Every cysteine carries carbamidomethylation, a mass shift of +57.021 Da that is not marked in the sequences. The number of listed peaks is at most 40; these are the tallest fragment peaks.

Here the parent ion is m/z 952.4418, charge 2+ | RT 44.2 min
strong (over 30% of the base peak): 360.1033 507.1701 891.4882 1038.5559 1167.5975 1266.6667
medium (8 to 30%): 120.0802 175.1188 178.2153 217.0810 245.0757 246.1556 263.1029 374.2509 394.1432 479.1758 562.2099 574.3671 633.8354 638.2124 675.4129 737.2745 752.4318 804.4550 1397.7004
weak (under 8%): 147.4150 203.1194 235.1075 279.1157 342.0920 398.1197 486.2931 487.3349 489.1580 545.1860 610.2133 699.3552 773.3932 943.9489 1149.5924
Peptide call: DEDFMVEFSETSLKAR
Assignment confidence: 99%
Precursor mass error: +1.1 ppm; Intensity explained: 91%; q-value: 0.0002; Observed mass: 1902.869 Da; Residues whose order the peaks leave open: D1-E2
Fragment matches: imm(F) at 120.0802 | y1 at 175.1188 | a2 at 217.0810 | internal FS at 235.1075 | b2 at 245.0757 | y2 at 246.1556 | internal DF at 263.1029 | internal FM at 279.1157 | b3-H2O at 342.0920 | b3 at 360.1033 | y3 at 374.2509 | internal DFM at 394.1432 | a4 at 479.1758 | y4 at 487.3349 | b4-H2O at 489.1580 | b4 at 507.1701 | y5 at 574.3671 | a5 at 610.2133 | y11++ at 633.8354 | b5 at 638.2124 | y6 at 675.4129 | y12++ at 699.3552 | b6 at 737.2745 | y7 at 804.4550 | y8 at 891.4882 | y9 at 1038.5559 | y10-H2O at 1149.5924 | y10 at 1167.5975 | y11 at 1266.6667 | y12 at 1397.7004

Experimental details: Precursors were fragmented using HCD; instrument: Orbitrap Fusion ETD. The sample consists of synthetic peptides.